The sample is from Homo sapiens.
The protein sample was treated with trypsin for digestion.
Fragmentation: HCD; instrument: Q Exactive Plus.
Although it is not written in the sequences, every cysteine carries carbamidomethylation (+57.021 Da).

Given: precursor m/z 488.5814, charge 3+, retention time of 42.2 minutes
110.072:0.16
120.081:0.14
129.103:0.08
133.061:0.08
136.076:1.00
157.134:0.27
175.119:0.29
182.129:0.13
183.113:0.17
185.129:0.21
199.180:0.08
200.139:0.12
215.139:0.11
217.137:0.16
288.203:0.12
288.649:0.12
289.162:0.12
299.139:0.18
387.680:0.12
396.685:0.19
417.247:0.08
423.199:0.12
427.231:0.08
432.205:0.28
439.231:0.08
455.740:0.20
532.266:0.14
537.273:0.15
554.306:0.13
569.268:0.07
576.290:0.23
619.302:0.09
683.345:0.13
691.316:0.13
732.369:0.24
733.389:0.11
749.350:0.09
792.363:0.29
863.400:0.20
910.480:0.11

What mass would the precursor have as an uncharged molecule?
The value is 1462.722 Da, the product of (m/z − 1.00728) and 3.

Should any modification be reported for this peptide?
No, none.

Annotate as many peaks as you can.
175.119 is y1 +R, 288.203 is y2 +I, 417.247 is y3 +E, 554.306 is y4 +H, 683.345 is y5 +E, 427.231 is y7^2 +GI, 910.480 is y8 +G, 455.740 is y8^2, 537.273 is y9^2 +Y, 200.139 is a2, 732.369 is prec^2, 110.072 is imm H, 136.076 is imm Y

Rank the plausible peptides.
QVYYGGIEHEIR
Reliability: 99%